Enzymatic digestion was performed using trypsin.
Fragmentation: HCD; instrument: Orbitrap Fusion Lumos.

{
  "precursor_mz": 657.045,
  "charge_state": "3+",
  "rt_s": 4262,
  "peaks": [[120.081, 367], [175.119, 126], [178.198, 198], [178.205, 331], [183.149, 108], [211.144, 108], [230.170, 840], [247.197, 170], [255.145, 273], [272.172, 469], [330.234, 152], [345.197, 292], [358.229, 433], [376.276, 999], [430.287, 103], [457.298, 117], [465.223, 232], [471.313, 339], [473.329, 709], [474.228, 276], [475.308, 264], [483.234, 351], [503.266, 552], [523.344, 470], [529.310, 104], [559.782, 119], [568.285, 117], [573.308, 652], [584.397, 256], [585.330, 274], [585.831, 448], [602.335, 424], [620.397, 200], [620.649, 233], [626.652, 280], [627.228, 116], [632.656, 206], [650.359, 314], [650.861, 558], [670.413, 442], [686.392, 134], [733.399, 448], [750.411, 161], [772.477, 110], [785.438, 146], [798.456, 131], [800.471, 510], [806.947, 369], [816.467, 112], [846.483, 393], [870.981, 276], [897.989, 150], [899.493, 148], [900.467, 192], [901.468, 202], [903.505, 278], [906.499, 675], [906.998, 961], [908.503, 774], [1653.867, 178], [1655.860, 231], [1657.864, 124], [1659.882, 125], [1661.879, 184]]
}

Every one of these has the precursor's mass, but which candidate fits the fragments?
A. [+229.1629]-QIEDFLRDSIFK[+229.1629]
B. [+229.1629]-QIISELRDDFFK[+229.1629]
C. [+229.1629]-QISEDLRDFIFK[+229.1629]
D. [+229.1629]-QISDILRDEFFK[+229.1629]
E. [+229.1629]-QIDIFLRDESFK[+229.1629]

B - [+229.1629]-QIISELRDDFFK[+229.1629].

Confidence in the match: 0.99
Fragment ions: 120.081 [imm(F)], 230.170 [cleaved tag], 330.234 [a1], 358.229 [b1], 376.276 [y1], 471.313 [b2], 523.344 [y2], 584.397 [b3], 585.330 [y7²⁺], 650.359 [b9²⁺], 670.413 [y3], 772.477 [a5], 785.438 [y4], 800.471 [b5], 900.467 [y5], 901.468 [y5 isotope]